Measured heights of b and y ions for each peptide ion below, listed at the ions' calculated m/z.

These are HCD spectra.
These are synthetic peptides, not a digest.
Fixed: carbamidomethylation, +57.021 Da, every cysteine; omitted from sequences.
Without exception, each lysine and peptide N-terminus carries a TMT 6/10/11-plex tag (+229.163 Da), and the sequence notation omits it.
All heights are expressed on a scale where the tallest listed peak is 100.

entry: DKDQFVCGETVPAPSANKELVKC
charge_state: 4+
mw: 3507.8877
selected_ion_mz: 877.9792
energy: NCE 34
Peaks
	179.048: 2 [y1]
	345.197: 16 [b1]
	351.731: 2 [b2²⁺]
	409.245: 71 [b3²⁺]
	473.274: 35 [b4²⁺]
	535.313: 9 [y10³⁺]
	536.306: 21 [y2]
	546.808: 57 [b5²⁺]
	591.343: 2 [y12³⁺]
	596.342: 42 [b6²⁺]
	617.883: 5 [y6²⁺]
	635.375: 11 [y3]
	674.905: 6 [y7²⁺]
	676.358: 26 [b7²⁺]
	704.868: 19 [b8²⁺]
	710.423: 8 [y8²⁺]
	748.459: 11 [y4]
	753.939: 6 [y9²⁺]
	769.390: 54 [b9²⁺]
	802.466: 67 [y10²⁺]
	817.482: 13 [b3]
	819.914: 41 [b10²⁺]
	837.984: 14 [y11²⁺]
	855.459: 7 [y19³⁺]
	869.448: 15 [b11²⁺]
	886.511: 100 [y12²⁺]
	936.045: 9 [y13²⁺]
	945.541: 6 [b4]
	953.493: 1 [b13²⁺]
	986.569: 3 [y14²⁺]
	1051.090: 2 [y15²⁺]
	1079.601: 4 [y16²⁺]
	1092.609: 8 [b5]
	1159.616: 3 [y17²⁺]
	1191.677: 8 [b6]
	1348.802: 2 [y7]
	1537.772: 3 [b9]
	1603.924: 4 [y10]
	1638.820: 2 [b10]
	1772.014: 5 [y12]
//

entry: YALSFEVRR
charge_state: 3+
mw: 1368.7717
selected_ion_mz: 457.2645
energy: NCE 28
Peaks
	175.119: 40 [y1]
	215.648: 100 [y3²⁺]
	280.169: 4 [y4²⁺]
	331.220: 4 [y2]
	353.703: 9 [y5²⁺]
	393.234: 10 [b1]
	397.219: 12 [y6²⁺]
	430.288: 9 [y3]
	453.761: 3 [y7²⁺]
	464.271: 36 [b2]
	489.280: 10 [y8²⁺]
	559.331: 7 [y4]
	577.355: 26 [b3]
	598.337: 33 [b8²⁺]
	664.387: 23 [b4]
	706.399: 2 [y5]
	811.455: 5 [b5]
	940.498: 16 [b6]
//

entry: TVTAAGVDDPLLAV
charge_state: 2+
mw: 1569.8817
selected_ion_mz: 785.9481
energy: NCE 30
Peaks
	189.123: 4 [y2]
	302.207: 4 [y3]
	430.286: 4 [b2]
	512.344: 4 [y5]
	531.334: 6 [b3]
	602.371: 19 [b4]
	673.408: 25 [b5]
	730.430: 31 [b6]
	829.498: 19 [b7]
	944.525: 19 [b8]
	1059.552: 100 [b9]
	1269.689: 23 [b11]
//

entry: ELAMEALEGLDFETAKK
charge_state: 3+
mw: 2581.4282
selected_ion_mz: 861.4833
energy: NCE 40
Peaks
	359.213: 100 [b1]
	367.270: 6 [y2²⁺]
	376.276: 72 [y1]
	402.789: 4 [y3²⁺]
	453.313: 26 [y4²⁺]
	472.297: 61 [b2]
	517.834: 6 [y5²⁺]
	543.334: 86 [b3]
	591.368: 51 [y6²⁺]
	648.882: 8 [y7²⁺]
	674.374: 46 [b4]
	705.424: 5 [y8²⁺]
	733.534: 22 [y2]
	733.935: 13 [y9²⁺]
	798.456: 7 [y10²⁺]
	803.417: 92 [b5]
	804.571: 16 [y3]
	874.454: 88 [b6]
	890.516: 6 [y12²⁺]
	905.618: 25 [y4]
	987.538: 35 [b7]
	1034.661: 14 [y5]
	1116.581: 24 [b8]
	1173.602: 17 [b9]
	1181.729: 18 [y6]
	1286.686: 8 [b10]
	1296.756: 20 [y7]
	1401.713: 16 [b11]
	1409.840: 5 [y8]
	1466.862: 16 [y9]
	1595.905: 8 [y10]
//

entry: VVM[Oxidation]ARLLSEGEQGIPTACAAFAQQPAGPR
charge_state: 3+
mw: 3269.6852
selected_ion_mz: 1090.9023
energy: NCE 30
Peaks
	272.172: 2 [y2]
	329.193: 3 [y3]
	329.239: 5 [b1]
	428.307: 3 [b2]
	497.283: 16 [y5]
	622.865: 6 [b9²⁺]
	625.342: 6 [y6]
	715.897: 8 [b11²⁺]
	753.400: 8 [y7]
	771.878: 35 [y15²⁺]
	779.927: 10 [b12²⁺]
	808.437: 55 [b13²⁺]
	824.437: 15 [y8]
	828.420: 2 [y16²⁺]
	864.979: 100 [b14²⁺]
	913.506: 3 [b15²⁺]
	964.030: 8 [b16²⁺]
	971.506: 18 [y9]
	999.548: 6 [b17²⁺]
	1042.543: 16 [y10]
	1079.563: 6 [b18²⁺]
	1113.580: 13 [y11]
	1115.082: 6 [b19²⁺]
	1150.601: 8 [b20²⁺]
	1224.135: 3 [b21²⁺]
	1259.653: 3 [b22²⁺]
	1273.611: 18 [y12]
	1323.683: 2 [b23²⁺]
	1344.648: 11 [y13]
	1387.712: 3 [b24²⁺]
	1430.787: 2 [b11]
	1445.695: 5 [y14]
	1471.734: 3 [y28²⁺]
	1542.748: 73 [y15]
	1615.868: 3 [b13]
	1712.854: 2 [y17]
	1728.952: 13 [b14]
//

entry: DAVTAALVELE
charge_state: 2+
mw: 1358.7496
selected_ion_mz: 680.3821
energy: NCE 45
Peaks
	148.060: 18 [y1]
	261.145: 11 [y2]
	345.197: 13 [b1]
	416.234: 21 [b2]
	515.303: 24 [b3]
	616.350: 28 [b4]
	687.387: 63 [b5]
	758.425: 100 [b6]
	871.509: 20 [b7]
//

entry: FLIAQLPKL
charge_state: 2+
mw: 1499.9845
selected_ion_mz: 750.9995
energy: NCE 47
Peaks
	350.252: 4 [y4²⁺]
	377.239: 100 [b1]
	489.360: 8 [y2]
	490.323: 62 [b2]
	586.413: 43 [y3]
	603.407: 31 [b3]
	674.444: 22 [b4]
	699.497: 6 [y4]
	802.502: 14 [b5]
	898.592: 2 [y6]
	915.586: 2 [b6]
//

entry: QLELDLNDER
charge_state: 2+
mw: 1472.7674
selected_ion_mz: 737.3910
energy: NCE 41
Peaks
	175.119: 37 [y1]
	304.162: 100 [y2]
	358.229: 37 [b1]
	419.188: 4 [y3]
	471.313: 16 [b2]
	533.231: 3 [y4]
	600.355: 31 [b3]
	646.315: 38 [y5]
	713.440: 9 [b4]
	761.342: 3 [y6]
	828.466: 43 [b5]
	874.427: 9 [y7]
	941.551: 4 [b6]
	1003.469: 5 [y8]
	1055.593: 2 [b7]
	1116.553: 8 [y9]
	1170.620: 9 [b8]
//

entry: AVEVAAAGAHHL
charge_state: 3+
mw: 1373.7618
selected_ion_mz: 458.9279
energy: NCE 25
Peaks
	132.102: 1 [y1]
	239.132: 2 [y4²⁺]
	267.643: 10 [y5²⁺]
	269.161: 14 [y2]
	301.207: 1 [b1]
	303.161: 31 [y6²⁺]
	338.680: 31 [y7²⁺]
	374.198: 15 [y8²⁺]
	400.276: 7 [b2]
	406.220: 11 [y3]
	423.733: 2 [y9²⁺]
	477.257: 7 [y4]
	529.318: 73 [b3]
	534.278: 71 [y5]
	553.811: 2 [b10²⁺]
	605.315: 65 [y6]
	622.341: 3 [b11²⁺]
	628.387: 100 [b4]
	676.353: 55 [y7]
	699.424: 76 [b5]
	747.390: 20 [y8]
	770.461: 24 [b6]
	841.498: 2 [b7]
	846.458: 2 [y9]
//

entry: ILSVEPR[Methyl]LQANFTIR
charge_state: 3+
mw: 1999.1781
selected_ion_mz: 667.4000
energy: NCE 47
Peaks
	175.119: 100 [y1]
	288.203: 14 [y2]
	343.254: 93 [b1]
	389.251: 9 [y3]
	456.338: 73 [b2]
	519.829: 4 [b7²⁺]
	536.319: 8 [y4]
	543.370: 93 [b3]
	615.359: 35 [y10²⁺]
	640.400: 9 [b9²⁺]
	642.439: 27 [b4]
	650.362: 10 [y5]
	675.919: 5 [b10²⁺]
	721.399: 21 [y6]
	732.940: 18 [b11²⁺]
	771.481: 38 [b5]
	849.458: 22 [y7]
	962.542: 28 [y8]
//

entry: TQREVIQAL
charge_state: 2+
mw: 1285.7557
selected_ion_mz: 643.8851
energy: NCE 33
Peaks
	132.102: 12 [y1]
	203.139: 12 [y2]
	331.198: 5 [y3]
	372.714: 12 [b4²⁺]
	422.248: 15 [b5²⁺]
	444.282: 1 [y4]
	459.276: 2 [b2]
	478.790: 19 [b6²⁺]
	542.819: 100 [b7²⁺]
	578.338: 56 [b8²⁺]
	615.378: 2 [b3]
	744.420: 1 [b4]
	828.494: 2 [y7]
	843.489: 4 [b5]
	956.552: 10 [y8]
	1084.631: 4 [b7]
//

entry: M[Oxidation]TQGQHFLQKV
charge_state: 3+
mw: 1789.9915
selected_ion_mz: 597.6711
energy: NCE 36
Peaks
	377.206: 3 [b1]
	464.729: 52 [b6²⁺]
	475.344: 35 [y2]
	478.253: 4 [b2]
	500.811: 21 [y6²⁺]
	538.263: 17 [b7²⁺]
	564.840: 24 [y7²⁺]
	593.351: 5 [y8²⁺]
	603.403: 59 [y3]
	606.312: 7 [b3]
	657.380: 4 [y9²⁺]
	658.835: 3 [b9²⁺]
	663.333: 12 [b4]
	707.904: 3 [y10²⁺]
	716.487: 100 [y4]
	791.392: 64 [b5]
	863.555: 65 [y5]
	928.451: 5 [b6]
	1000.614: 9 [y6]
//